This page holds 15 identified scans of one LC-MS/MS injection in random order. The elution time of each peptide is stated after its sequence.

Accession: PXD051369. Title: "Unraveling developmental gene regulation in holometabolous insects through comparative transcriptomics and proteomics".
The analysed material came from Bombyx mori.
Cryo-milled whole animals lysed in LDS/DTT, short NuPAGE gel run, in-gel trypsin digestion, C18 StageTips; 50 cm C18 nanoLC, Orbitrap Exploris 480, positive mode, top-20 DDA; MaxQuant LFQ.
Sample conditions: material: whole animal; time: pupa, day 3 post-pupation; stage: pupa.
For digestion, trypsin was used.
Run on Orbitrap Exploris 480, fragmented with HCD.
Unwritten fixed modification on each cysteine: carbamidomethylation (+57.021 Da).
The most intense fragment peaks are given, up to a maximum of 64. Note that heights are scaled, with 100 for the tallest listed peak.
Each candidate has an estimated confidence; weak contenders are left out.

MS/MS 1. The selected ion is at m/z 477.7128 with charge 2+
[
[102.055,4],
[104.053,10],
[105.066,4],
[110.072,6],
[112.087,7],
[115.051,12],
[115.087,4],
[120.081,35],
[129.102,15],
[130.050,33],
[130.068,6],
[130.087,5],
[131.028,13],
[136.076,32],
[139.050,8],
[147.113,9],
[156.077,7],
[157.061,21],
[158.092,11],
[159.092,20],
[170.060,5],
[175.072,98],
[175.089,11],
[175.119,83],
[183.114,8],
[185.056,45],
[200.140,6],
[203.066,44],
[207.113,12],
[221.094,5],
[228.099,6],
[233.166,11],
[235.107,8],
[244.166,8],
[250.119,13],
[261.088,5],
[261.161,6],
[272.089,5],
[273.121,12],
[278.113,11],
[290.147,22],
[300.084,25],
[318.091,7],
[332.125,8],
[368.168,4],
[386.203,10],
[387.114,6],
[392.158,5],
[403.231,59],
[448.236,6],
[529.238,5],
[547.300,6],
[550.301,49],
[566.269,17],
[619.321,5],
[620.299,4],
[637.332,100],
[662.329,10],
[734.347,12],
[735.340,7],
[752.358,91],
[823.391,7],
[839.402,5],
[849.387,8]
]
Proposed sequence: DSDSFLDR
How sure: high, 99%
Interpreted peaks:
- 175.119: y1
- 290.147: y2
- 403.231: y3
- 550.301: y4
- 637.332: y5
- 752.358: y6
- 203.066: b2
- 318.091: b3
- 158.092: y1-17
- 273.121: y2-17
- 386.203: y3-17
- 619.321: y5-18
- 620.299: y5-17
- 734.347: y6-18
- 368.168: y6-17(2+)
- 185.056: b2-18
- 300.084: b3-18
- 387.114: b4-18
- 175.072: a2
- 207.113: int(SF-28)
- 233.166: int(FL-28)
- 235.107: int(SF)
- 261.161: int(FL)
- 112.087: Imm-R-17
- 120.081: Imm-F
RT (min): 53.1

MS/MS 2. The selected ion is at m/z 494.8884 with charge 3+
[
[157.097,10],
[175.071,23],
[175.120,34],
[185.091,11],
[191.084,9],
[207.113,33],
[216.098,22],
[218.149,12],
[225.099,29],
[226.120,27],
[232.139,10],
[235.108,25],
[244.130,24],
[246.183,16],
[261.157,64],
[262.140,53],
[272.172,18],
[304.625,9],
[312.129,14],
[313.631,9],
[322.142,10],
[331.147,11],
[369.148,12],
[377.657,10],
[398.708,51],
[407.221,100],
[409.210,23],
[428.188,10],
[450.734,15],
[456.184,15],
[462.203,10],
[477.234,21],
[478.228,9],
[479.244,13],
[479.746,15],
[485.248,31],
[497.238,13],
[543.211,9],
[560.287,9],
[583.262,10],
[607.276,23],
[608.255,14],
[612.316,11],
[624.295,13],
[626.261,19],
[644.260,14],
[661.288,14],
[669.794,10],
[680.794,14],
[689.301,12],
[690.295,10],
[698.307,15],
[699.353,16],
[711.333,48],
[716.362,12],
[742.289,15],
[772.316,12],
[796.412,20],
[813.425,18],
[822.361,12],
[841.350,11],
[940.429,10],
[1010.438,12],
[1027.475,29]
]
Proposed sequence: SGSSHSTQSQSFDK
How sure: high, 99%
Interpreted peaks:
- 262.140: y2
- 409.210: y3
- 624.295: y5
- 711.333: y6
- 940.429: y8
- 1027.475: y9
- 669.794: y12(2+)
- 698.307: y13(2+)
- 456.184: b5
- 543.211: b6
- 644.260: b7
- 772.316: b8
- 244.130: y2-18
- 478.228: y4-18
- 607.276: y5-17
- 822.361: y7-17
- 462.203: y8-17(2+)
- 1010.438: y9-17
- 661.288: y12-17(2+)
- 689.301: y13-18(2+)
- 626.261: b7-18
- 313.631: b7-18(2+)
- 377.657: b8-18(2+)
- 841.350: b9-18
- 428.188: a5
- 312.129: int(SSH)
- 369.148: int(GSSH)
RT (min): 19.4

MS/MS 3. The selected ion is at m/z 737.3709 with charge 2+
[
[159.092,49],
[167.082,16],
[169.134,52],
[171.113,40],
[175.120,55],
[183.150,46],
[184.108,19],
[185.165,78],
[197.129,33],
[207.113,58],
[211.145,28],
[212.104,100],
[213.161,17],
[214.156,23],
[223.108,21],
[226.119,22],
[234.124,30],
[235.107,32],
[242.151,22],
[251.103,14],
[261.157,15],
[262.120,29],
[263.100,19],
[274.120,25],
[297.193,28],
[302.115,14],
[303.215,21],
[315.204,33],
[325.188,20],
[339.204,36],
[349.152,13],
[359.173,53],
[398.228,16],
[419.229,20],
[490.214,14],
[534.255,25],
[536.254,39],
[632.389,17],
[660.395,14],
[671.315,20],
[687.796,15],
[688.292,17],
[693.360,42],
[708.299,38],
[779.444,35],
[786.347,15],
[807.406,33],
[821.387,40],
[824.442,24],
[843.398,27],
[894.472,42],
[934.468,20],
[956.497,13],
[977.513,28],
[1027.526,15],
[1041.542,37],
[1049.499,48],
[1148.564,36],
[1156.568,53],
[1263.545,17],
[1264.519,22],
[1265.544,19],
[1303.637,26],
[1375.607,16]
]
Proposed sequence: VAFDFDFTVEKR
How sure: high, 99%
Interpreted peaks:
- 175.120: y1
- 303.215: y2
- 779.444: y6
- 894.472: y7
- 1041.542: y8
- 1156.568: y9
- 1303.637: y10
- 171.113: b2
RT (min): 92.2

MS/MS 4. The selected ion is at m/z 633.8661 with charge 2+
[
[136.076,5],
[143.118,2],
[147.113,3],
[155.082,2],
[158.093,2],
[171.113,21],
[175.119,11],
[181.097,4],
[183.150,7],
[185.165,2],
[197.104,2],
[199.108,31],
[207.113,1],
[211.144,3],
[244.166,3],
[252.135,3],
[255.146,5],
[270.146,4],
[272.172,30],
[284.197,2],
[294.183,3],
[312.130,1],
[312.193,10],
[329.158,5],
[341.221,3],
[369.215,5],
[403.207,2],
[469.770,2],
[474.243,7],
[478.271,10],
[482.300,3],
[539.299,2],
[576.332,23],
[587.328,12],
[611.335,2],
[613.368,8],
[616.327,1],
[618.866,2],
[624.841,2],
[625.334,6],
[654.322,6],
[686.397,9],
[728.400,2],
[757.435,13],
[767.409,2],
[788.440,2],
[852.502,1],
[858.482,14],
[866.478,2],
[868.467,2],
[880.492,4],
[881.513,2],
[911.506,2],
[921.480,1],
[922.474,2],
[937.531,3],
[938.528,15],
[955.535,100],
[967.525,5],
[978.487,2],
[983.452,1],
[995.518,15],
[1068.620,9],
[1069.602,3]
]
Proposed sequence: TPIPTAVIANNR
How sure: fairly high, 90%
Interpreted peaks:
- 175.119: y1
- 403.207: y3
- 474.243: y4
- 587.328: y5
- 686.397: y6
- 757.435: y7
- 858.482: y8
- 955.535: y9
- 478.271: y9(2+)
- 1068.620: y10
- 199.108: b2
- 312.193: b3
- 158.093: y1-17
- 937.531: y9-18
- 181.097: b2-18
- 294.183: b3-18
- 171.113: a2
- 284.197: a3
- 183.150: int(PI-28)
- 211.144: int(PI)
- 252.135: int(PTA-18)
- 270.146: int(PTA)
- 369.215: int(PTAV)
- 482.300: int(PTAVI)
RT (min): 67.7

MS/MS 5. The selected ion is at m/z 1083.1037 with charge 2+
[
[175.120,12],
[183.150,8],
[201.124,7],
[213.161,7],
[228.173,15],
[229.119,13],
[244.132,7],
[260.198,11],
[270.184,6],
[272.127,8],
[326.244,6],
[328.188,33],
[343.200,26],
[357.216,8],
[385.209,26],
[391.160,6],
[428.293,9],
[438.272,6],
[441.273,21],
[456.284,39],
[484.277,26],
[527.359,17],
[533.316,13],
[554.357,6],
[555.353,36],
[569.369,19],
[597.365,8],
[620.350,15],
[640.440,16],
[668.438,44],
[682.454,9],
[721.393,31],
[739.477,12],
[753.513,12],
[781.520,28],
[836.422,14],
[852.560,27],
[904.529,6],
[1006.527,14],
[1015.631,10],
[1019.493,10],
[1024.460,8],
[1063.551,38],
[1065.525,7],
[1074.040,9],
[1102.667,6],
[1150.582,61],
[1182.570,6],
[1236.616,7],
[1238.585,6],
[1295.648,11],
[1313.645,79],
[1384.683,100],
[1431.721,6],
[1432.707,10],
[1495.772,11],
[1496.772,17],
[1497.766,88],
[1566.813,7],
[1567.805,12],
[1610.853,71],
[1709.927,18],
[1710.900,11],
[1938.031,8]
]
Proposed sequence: VKDLVILAYSGGLDTSCILK
How sure: high, 99%
Interpreted peaks:
- 260.198: y2
- 533.316: y4
- 620.350: y5
- 721.393: y6
- 836.422: y7
- 1006.527: y9
- 1063.551: y10
- 1150.582: y11
- 1313.645: y12
- 1384.683: y13
- 1497.766: y14
- 1610.853: y15
- 1709.927: y16
- 1938.031: y18
- 228.173: b2
- 343.200: b3
- 456.284: b4
- 555.353: b5
- 668.438: b6
- 781.520: b7
- 852.560: b8
- 1015.631: b9
- 1102.667: b10
- 1295.648: y12-18
- 438.272: b4-18
- 527.359: a5
- 640.440: a6
- 201.124: int(DL-28)
- 213.161: int(LV)
- 229.119: int(DL)
- 244.132: int(KD)
- 326.244: int(LVI)
- 328.188: int(DLV)
- 357.216: int(KDL)
- 441.273: int(DLVI)
RT (min): 106.5

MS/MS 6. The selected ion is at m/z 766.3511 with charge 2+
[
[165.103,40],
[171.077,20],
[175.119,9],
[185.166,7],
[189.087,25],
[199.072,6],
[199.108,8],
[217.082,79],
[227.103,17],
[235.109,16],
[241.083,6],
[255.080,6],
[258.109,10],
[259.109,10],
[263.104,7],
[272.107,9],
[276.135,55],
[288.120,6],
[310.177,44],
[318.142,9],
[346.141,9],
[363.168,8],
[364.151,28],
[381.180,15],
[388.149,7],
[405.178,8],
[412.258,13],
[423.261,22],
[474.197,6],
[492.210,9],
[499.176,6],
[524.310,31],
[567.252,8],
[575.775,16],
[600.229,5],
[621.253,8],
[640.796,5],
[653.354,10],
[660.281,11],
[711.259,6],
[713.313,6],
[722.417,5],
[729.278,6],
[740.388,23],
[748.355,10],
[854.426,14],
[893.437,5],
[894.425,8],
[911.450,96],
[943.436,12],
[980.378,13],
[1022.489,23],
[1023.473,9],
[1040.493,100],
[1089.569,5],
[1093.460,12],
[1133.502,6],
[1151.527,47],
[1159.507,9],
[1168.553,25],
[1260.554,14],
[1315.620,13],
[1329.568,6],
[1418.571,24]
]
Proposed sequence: TDFQEGNSETLYK
How sure: high, 99%
Interpreted peaks:
- 310.177: y2
- 423.261: y3
- 524.310: y4
- 653.354: y5
- 740.388: y6
- 854.426: y7
- 911.450: y8
- 1040.493: y9
- 1168.553: y10
- 1315.620: y11
- 217.082: b2
- 364.151: b3
- 492.210: b4
- 621.253: b5
- 893.437: y8-18
- 894.425: y8-17
- 1022.489: y9-18
- 1023.473: y9-17
- 1151.527: y10-17
- 575.775: y10-18(2+)
- 199.072: b2-18
- 346.141: b3-18
- 474.197: b4-18
- 189.087: a2
- 235.109: int(DF-28)
- 258.109: int(QE)
- 263.104: int(DF)
- 276.135: int(FQ)
- 388.149: int(EGNS)
- 405.178: int(FQE)
RT (min): 53.6

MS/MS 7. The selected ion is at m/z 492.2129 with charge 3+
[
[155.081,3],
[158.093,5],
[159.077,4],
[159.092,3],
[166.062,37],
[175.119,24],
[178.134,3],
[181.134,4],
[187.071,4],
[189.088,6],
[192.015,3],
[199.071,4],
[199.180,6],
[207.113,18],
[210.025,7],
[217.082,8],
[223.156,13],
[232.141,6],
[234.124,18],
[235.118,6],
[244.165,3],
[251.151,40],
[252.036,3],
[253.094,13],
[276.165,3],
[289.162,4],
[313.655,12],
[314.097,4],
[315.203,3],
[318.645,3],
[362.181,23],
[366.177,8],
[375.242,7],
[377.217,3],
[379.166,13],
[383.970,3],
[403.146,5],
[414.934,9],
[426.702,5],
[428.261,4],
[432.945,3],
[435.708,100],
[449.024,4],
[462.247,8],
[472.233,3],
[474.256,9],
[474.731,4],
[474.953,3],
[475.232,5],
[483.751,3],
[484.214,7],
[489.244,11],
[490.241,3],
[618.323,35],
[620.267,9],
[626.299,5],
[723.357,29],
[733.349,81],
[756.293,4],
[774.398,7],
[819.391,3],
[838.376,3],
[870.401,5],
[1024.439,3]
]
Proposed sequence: YADTDADPHNAER
How sure: high, 99%
Interpreted peaks:
- 175.119: y1
- 489.244: y4
- 626.299: y5
- 313.655: y5(2+)
- 723.357: y6
- 362.181: y6(2+)
- 838.376: y7
- 1024.439: y9
- 158.093: y1-17
- 207.113: a2
RT (min): 25.1

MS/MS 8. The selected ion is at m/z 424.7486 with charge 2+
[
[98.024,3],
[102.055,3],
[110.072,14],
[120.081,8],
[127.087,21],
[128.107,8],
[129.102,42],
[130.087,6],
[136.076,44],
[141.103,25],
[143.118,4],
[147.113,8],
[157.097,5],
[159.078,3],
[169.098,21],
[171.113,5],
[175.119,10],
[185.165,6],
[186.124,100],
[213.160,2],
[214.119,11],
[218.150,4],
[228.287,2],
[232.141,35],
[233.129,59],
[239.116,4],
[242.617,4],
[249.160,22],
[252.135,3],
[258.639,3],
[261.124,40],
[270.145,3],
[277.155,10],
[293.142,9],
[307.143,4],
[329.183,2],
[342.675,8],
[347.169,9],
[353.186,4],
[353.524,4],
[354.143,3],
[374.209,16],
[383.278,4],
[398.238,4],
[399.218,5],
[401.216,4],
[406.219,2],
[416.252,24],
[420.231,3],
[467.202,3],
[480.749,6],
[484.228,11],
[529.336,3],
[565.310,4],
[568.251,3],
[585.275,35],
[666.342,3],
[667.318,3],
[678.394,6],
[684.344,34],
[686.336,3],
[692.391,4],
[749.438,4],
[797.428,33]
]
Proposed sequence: GVYIPTAK
How sure: high, 98%
Interpreted peaks:
- 147.113: y1
- 218.150: y2
- 416.252: y4
- 529.336: y5
- 157.097: b2
- 130.087: y1-17
- 398.238: y4-18
- 129.102: a2
- 136.076: Imm-Y
Apparently also in the isolation window: NVPYLVTHDGR [z=3] - y1 175.119, b2 214.119, y2 232.141, y3 347.169, y4 484.228, y5 585.275, y6 684.344, y7 797.428
RT (min): 51.3

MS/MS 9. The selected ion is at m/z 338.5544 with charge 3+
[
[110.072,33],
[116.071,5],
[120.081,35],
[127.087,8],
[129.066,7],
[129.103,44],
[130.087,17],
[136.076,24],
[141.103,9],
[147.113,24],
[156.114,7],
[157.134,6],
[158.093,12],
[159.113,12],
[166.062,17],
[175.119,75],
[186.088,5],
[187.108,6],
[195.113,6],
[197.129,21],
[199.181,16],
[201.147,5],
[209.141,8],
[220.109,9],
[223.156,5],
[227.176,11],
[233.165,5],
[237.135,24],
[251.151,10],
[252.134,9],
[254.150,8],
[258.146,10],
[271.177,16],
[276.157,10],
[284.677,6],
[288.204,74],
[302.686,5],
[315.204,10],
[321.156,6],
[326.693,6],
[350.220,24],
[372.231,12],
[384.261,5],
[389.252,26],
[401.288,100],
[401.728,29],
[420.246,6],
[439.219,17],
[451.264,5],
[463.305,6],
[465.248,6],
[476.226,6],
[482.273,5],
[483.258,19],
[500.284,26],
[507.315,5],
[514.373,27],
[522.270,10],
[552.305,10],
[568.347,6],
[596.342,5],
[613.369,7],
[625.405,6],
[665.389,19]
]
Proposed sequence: KSVGQILLR
How sure: high, 99%
Interpreted peaks:
- 175.119: y1
- 288.204: y2
- 401.288: y3
- 201.147: y3(2+)
- 514.373: y4
- 315.204: b3
- 500.284: b5
- 613.369: b6
- 158.093: y1-17
- 271.177: y2-17
- 384.261: y3-17
- 625.405: y5-17
- 482.273: b5-18
- 483.258: b5-17
- 596.342: b6-17
Apparently also in the isolation window: IVHLIYEK [z=3] - y1 147.113, y2 276.157, b3 350.220, y3 439.219, b4 463.305, y4 552.305, y5 665.389
RT (min): 51.4

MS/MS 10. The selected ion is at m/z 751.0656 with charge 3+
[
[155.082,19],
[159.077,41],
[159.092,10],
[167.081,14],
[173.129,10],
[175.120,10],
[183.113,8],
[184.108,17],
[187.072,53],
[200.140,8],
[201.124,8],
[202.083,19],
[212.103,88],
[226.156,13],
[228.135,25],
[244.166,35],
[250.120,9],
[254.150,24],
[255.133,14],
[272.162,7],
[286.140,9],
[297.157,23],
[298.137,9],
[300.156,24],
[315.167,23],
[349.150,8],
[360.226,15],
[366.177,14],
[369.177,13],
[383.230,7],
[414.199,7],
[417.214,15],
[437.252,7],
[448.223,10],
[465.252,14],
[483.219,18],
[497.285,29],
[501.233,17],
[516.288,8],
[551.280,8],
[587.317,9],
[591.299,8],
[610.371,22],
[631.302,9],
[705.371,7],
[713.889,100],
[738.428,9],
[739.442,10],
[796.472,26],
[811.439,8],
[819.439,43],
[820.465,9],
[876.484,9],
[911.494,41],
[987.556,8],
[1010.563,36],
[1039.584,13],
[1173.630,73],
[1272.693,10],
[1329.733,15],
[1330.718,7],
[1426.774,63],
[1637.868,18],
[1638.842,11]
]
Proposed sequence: DALNSLPNPGVYVDSVLHNVK
How sure: high, 99%
Interpreted peaks:
- 360.226: y3
- 497.285: y4
- 610.371: y5
- 796.472: y7
- 911.494: y8
- 1010.563: y9
- 1173.630: y10
- 587.317: y10(2+)
- 1272.693: y11
- 1329.733: y12
- 1426.774: y13
- 713.889: y13(2+)
- 1637.868: y15
- 819.439: y15(2+)
- 187.072: b2
- 300.156: b3
- 414.199: b4
- 501.233: b5
- 705.371: y13-17(2+)
- 483.219: b5-18
- 159.077: a2
- 272.162: a3
- 155.082: int(PG)
- 173.129: int(SL-28)
- 183.113: int(SL-18)
- 184.108: int(PN-28)
- 200.140: int(LN-28)
- 201.124: int(SL)
- 202.083: int(NS)
- 212.103: int(PN)
- 228.135: int(LN)
- 254.150: int(PGV)
- 297.157: int(LNS-18)
- 315.167: int(LNS)
- 366.177: int(PNPG)
- 417.214: int(PGVY)
- 437.252: int(SVLH)
RT (min): 111.9

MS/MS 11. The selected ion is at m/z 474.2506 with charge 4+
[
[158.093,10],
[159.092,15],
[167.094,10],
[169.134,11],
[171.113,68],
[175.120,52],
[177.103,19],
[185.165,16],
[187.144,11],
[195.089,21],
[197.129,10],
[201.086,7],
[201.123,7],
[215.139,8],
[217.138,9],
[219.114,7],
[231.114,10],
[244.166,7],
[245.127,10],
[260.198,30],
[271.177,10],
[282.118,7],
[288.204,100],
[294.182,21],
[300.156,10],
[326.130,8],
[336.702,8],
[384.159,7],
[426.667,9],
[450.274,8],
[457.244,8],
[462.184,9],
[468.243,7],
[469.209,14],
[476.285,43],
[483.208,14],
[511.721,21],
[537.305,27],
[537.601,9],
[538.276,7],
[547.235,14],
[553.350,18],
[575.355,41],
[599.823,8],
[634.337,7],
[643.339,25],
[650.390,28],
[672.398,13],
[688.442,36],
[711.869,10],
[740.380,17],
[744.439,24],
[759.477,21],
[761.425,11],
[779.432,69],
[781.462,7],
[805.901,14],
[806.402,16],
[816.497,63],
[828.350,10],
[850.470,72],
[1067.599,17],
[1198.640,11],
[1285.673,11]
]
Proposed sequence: IGIMGHSMGGHGALVSTLR
How sure: high, 99%
Interpreted peaks:
- 175.120: y1
- 288.204: y2
- 476.285: y4
- 575.355: y5
- 688.442: y6
- 759.477: y7
- 816.497: y8
- 1067.599: y11
- 1198.640: y12
- 599.823: y12(2+)
- 1285.673: y13
- 643.339: y13(2+)
- 711.869: y14(2+)
- 740.380: y15(2+)
- 805.901: y16(2+)
- 537.601: y16(3+)
- 171.113: b2
- 158.093: y1-17
- 271.177: y2-17
- 634.337: y13-18(2+)
- 167.094: int(GH-28)
- 187.144: int(TL-28)
- 195.089: int(GH)
- 197.129: int(TL-18)
- 215.139: int(TL)
- 326.130: int(MGH)
- 806.402: y16(2+) iso1
RT (min): 70.0

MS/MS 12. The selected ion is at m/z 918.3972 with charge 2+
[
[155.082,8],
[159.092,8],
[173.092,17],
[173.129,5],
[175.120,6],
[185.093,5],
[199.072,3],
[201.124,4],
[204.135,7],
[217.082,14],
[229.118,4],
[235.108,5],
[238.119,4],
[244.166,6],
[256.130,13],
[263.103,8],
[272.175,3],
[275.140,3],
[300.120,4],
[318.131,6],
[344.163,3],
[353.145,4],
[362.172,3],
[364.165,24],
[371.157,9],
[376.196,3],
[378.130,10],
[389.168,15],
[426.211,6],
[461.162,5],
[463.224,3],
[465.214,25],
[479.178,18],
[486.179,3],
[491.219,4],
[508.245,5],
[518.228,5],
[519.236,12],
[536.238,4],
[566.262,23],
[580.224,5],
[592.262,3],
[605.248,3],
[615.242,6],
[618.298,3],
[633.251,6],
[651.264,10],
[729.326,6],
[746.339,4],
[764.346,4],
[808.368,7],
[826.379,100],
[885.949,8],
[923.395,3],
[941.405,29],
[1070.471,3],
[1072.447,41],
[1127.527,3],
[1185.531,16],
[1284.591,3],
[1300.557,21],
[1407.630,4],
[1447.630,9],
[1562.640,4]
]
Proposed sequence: ATTDFDIMDPYTTCGK
How sure: high, 99%
Interpreted peaks:
- 204.135: y2
- 364.165: y3
- 465.214: y4
- 566.262: y5
- 729.326: y6
- 826.379: y7
- 941.405: y8
- 1072.447: y9
- 1185.531: y10
- 1300.557: y11
- 1447.630: y12
- 173.092: b2
- 389.168: b4
- 536.238: b5
- 651.264: b6
- 764.346: b7
- 808.368: y7-18
- 923.395: y8-18
- 155.082: b2-18
- 256.130: b3-18
- 371.157: b4-18
- 518.228: b5-18
- 633.251: b6-18
- 746.339: b7-18
- 508.245: a5
- 199.072: int(TD-18)
- 201.124: int(DI-28)
- 217.082: int(TD)
- 229.118: int(DI)
- 235.108: int(DF-28)
- 263.103: int(DF)
- 300.120: int(TTD-18)
- 318.131: int(TTD)
- 344.163: int(PYT-18)
- 362.172: int(PYT)
- 378.130: int(DFD)
- 479.178: int(TDFD)
RT (min): 89.8

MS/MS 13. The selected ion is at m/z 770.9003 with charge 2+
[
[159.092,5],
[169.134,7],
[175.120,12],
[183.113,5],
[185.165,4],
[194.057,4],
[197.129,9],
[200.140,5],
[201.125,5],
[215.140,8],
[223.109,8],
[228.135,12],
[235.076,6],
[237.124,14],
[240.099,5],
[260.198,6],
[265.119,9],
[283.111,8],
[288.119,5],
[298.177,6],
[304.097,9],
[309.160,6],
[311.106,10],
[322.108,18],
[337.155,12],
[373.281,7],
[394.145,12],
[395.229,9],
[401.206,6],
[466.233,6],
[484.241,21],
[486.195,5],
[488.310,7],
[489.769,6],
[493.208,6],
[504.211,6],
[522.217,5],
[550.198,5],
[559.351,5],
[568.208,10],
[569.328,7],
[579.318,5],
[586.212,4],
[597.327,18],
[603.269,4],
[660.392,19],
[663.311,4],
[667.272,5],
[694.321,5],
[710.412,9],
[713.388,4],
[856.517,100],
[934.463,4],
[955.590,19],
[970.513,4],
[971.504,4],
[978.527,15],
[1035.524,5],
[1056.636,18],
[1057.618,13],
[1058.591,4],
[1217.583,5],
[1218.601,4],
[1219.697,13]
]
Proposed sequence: SSM[Oxidation]YTVPVTADLLK
How sure: high, 99%
Interpreted peaks:
- 260.198: y2
- 373.281: y3
- 488.310: y4
- 559.351: y5
- 660.392: y6
- 856.517: y8
- 955.590: y9
- 1056.636: y10
- 1219.697: y11
- 322.108: b3
- 586.212: b5
- 304.097: b3-18
- 568.208: b5-18
- 667.272: b6-18
- 288.119: int(TAD)
- 298.177: int(TVP)
- 401.206: int(TADL)
- 484.241: int(PVTAD)
- 597.327: int(PVTADL)
RT (min): 92.4

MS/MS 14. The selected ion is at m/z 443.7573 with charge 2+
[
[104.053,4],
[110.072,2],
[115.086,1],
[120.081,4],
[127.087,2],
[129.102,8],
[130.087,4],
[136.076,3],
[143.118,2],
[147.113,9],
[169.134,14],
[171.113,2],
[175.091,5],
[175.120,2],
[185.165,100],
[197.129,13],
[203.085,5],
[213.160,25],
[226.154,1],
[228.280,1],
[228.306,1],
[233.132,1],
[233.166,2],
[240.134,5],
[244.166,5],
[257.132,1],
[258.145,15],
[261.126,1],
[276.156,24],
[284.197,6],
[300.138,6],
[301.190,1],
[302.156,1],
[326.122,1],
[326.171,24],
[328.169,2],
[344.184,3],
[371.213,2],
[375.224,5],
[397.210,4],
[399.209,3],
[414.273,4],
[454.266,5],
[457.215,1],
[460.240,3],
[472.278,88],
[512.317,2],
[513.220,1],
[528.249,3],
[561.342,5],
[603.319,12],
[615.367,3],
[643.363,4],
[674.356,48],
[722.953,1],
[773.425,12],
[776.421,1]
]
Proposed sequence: LVAMPVEK
How sure: high, 99%
Interpreted peaks:
- 147.113: y1
- 276.156: y2
- 375.224: y3
- 472.278: y4
- 603.319: y5
- 674.356: y6
- 773.425: y7
- 213.160: b2
- 284.197: b3
- 129.102: y1-18
- 130.087: y1-17
- 258.145: y2-18
- 454.266: y4-18
- 185.165: a2
- 143.118: int(VA-28)
- 169.134: int(PV-28)
- 171.113: int(VA)
- 175.091: int(AM-28)
- 197.129: int(PV)
- 203.085: int(AM)
- 300.138: int(AMP)
- 302.156: int(VAM)
- 326.171: int(PVE)
- 328.169: int(MPV)
- 399.209: int(VAMP)
- 457.215: int(MPVE)
- 104.053: Imm-M
RT (min): 54.7

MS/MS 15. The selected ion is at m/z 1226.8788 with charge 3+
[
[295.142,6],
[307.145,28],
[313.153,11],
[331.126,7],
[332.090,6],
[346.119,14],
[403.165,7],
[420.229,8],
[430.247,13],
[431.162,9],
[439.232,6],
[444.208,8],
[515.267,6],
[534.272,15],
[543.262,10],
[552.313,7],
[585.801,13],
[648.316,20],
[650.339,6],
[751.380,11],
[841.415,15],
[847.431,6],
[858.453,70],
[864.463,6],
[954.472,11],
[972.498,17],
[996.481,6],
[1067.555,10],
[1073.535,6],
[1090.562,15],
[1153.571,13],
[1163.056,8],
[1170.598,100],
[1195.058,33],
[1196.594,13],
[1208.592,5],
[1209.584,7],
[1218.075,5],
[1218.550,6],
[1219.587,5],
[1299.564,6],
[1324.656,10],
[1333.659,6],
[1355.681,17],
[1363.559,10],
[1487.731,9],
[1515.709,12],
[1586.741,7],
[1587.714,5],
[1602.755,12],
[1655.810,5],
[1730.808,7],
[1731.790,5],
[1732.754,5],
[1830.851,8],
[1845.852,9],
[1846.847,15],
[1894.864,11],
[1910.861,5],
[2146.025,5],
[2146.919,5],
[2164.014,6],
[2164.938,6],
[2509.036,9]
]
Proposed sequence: LSQDYPHLLEQYDQDSCACGQPTNPLNNICK
How sure: high, 99%
Interpreted peaks:
- 307.145: y2
- 420.229: y3
- 534.272: y4
- 648.316: y5
- 858.453: y7
- 972.498: y8
- 1073.535: y9
- 1170.598: y10
- 585.801: y10(2+)
- 1355.681: y12
- 1515.709: y13
- 1586.741: y14
- 444.208: b4
- 954.472: b8
- 1067.555: b9
- 1196.594: b10
- 1324.656: b11
- 1487.731: b12
- 1602.755: b13
- 1730.808: b14
- 1845.852: b15
- 2509.036: b21
- 1153.571: y10-17
- 2146.919: b18-17
- 295.142: int(PTN-18)
- 313.153: int(PTN)
- 331.126: int(SQD)
- 346.119: int(CGQ)
- 439.232: int(NPLN)
- 552.313: int(PLNNI)
- 1846.847: b15 iso1
RT (min): 94.1